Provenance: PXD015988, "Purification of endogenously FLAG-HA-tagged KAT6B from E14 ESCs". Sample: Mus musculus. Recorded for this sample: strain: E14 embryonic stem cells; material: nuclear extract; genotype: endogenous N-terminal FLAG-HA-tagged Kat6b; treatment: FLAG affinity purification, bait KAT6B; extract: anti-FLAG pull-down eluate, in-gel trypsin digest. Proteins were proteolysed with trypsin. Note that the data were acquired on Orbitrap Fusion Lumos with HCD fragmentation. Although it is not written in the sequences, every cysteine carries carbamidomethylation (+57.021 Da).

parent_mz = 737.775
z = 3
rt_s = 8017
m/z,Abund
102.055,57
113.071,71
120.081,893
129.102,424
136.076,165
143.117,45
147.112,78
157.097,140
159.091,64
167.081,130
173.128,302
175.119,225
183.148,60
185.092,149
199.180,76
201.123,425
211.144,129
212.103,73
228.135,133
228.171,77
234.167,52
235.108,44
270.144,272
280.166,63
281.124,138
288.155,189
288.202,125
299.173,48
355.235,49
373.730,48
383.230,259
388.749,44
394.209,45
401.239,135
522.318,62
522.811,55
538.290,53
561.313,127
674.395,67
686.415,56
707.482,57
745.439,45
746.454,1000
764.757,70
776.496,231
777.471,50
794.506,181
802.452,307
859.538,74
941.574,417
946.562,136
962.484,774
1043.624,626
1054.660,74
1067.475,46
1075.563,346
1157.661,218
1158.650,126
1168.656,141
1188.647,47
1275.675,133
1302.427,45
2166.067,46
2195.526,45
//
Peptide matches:
- GVVKPLLSFINPSIPITFLR (high)
Modifications: none | Backbone bonds with an ion: 11 of 19 | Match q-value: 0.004 | Neutral mass: 2210.303 Da | Specificity: one end was not made by the enzyme | Order not shown by the fragments: G1-V2, V3-L7, P15-F18
Peaks accounted for:
- 120.081: Imm-F
- 129.102: a2
- 157.097: b2
- 167.081: internal-PS-H2O
- 173.128: internal-LS-CO
- 175.119: y1
- 183.148: internal-PL-CO
- 185.092: internal-PS
- 201.123: internal-LS
- 211.144: internal-PL
- 212.103: internal-NP
- 228.135: internal-IN
- 228.171: a3
- 235.108: internal-SF
- 288.202: y2
- 373.730: y6^2
- 388.749: b8-H2O^2
- 522.318: y9^2
- 707.482: b7
- 746.454: y6
- 776.496: b8-H2O
- 794.506: b8
- 859.538: y7
- 941.574: b9
- 946.562: y8
- 1043.624: y9
- 1054.660: b10
- 1157.661: y10